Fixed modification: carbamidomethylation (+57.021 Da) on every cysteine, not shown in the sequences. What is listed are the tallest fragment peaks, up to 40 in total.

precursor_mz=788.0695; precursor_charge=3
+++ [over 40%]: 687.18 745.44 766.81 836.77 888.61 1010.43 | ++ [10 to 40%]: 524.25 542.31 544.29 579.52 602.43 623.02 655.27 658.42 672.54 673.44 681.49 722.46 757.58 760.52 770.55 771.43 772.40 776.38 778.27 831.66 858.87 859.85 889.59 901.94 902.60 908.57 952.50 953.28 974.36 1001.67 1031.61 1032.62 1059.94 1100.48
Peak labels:
y6	602.43
y7 +A	673.44
y8 +S	760.52
y9 +A	831.66
y10 +G	888.61
y11 +I	1001.67
y12^2+ +R	579.52
y13^2+ +S	623.02
y14^2+ +A	658.42
y15^2+ +G	687.18
y16^2+ +A	722.46
y18^2+ +VE	836.77
y19^2+ +M	901.94
y20^2+ +T	952.50
y21^2+ +D	1010.43
y22^2+ +V	1059.94
y23^3+ +D	745.44
b13^2+	681.49
b15^2+ +IG	766.81
b5-18	542.31
b11-18	1100.48
b13-18^2+	672.54
b15-18^2+	757.58
y10 isotope	889.59
Candidates: {"EDVDTMVEAGASRIGASAGVSIVK": 0.99}
Formula: C98H168N28O37S
Calculated monoisotopic mass: 2361.1846 Da
Bond coverage: 17 of 23
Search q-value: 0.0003
Taxon: Bacillus subtilis
Observed mass: 2361.187 Da
Stretches of unproven order: V7-E8, G19-K24

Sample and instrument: The specimen is from Bacillus subtilis subsp. subtilis str. 168. enzyme=trypsin. MS/MS fragmentation: CID. Expect fragment mass errors of up to 0.5 m/z.